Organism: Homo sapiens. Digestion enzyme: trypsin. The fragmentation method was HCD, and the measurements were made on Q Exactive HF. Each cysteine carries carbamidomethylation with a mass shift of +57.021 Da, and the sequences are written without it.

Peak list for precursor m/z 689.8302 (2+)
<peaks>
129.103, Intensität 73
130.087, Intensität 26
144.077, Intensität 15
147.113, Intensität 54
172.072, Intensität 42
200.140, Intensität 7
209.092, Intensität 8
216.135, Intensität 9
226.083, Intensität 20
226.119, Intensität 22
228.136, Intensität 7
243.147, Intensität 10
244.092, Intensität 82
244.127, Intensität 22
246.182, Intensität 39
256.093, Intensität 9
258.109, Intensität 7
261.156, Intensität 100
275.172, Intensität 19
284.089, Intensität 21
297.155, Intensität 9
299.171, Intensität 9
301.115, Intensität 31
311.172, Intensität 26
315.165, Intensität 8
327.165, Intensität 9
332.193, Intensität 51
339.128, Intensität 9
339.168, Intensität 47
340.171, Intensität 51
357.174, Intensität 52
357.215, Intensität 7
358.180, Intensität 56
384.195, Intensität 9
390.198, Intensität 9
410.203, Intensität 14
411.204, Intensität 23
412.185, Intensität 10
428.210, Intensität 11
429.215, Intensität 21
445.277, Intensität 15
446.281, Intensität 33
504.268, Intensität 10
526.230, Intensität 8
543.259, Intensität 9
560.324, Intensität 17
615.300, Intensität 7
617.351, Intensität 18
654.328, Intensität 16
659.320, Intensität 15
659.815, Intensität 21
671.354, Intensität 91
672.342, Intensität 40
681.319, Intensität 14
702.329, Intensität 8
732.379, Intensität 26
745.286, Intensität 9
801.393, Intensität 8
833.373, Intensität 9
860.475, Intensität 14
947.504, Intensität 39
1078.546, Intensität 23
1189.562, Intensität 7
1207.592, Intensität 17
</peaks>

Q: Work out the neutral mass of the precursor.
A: (m/z − 1.00728) × 2 = 1377.646 Da.

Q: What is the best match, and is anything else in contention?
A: (carb)-QEMSKDLEEVK, fairly high

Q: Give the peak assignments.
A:
- 129.103: y1-H2O
- 130.087: y1-NH3
- 144.077: a1
- 147.113: y1
- 172.072: b1
- 246.182: y2
- 284.089: b2-NH3
- 301.115: b2
- 357.215: y3-H2O
- 358.180: y6-NH3^2
- 504.268: y4
- 617.351: y5
- 681.319: parent-NH3^2
- 732.379: y6
- 745.286: b6-NH3
- 860.475: y7
- 947.504: y8
- 1078.546: y9
- 1207.592: y10

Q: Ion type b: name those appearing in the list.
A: b1 and b2.

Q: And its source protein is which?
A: Apolipoprotein A-I (APOA1, P02647), residues 108 to 118.